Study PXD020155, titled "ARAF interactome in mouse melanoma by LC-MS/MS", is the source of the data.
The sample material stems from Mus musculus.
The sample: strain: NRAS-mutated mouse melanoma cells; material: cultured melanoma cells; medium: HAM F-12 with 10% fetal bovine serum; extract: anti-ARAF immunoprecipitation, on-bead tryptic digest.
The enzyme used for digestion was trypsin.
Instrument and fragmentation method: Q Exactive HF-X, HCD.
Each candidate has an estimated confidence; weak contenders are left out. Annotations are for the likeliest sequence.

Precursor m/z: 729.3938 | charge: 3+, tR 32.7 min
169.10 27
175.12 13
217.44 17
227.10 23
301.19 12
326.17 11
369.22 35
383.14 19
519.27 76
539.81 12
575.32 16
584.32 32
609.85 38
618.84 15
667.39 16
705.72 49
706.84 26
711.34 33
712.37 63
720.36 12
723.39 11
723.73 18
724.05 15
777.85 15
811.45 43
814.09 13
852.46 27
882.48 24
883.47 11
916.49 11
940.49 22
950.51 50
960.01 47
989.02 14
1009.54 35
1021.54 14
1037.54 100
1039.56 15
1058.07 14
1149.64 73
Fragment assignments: 169.10 [b2]; 175.12 [y1]; 227.10 [int. PE]; 326.17 [int. PEV]; 369.22 [y3]; 519.27 [y9++]; 575.32 [b11++]; 584.32 [y5]; 618.84 [y11++]; 667.39 [int. PRVDAK]; 705.72 [y19+++]; 712.37 [y6]; 723.39 [p-H2O+++]; 723.73 [p-NH3+++]; 811.45 [y7]; 852.46 [y15++]; 916.49 [y16++]; 940.49 [y8]; 950.51 [b9]; 960.01 [y17++]; 1009.54 [y18++]; 1021.54 [b10]; 1037.54 [y9]; 1058.07 [y19++]; 1149.64 [b11]
Matches:
  APVSQPRVDAKPEVQSQPPR: 99%
Modifications: none; Molecular formula: C94H156N30O30; Calculated mass: 2185.1604 Da; Intensity explained: 75%; Cleavages seen: 14 of 19; Protein's organism: Mus musculus; Order not fixed by the main ion series: P6-D9, S16-Q17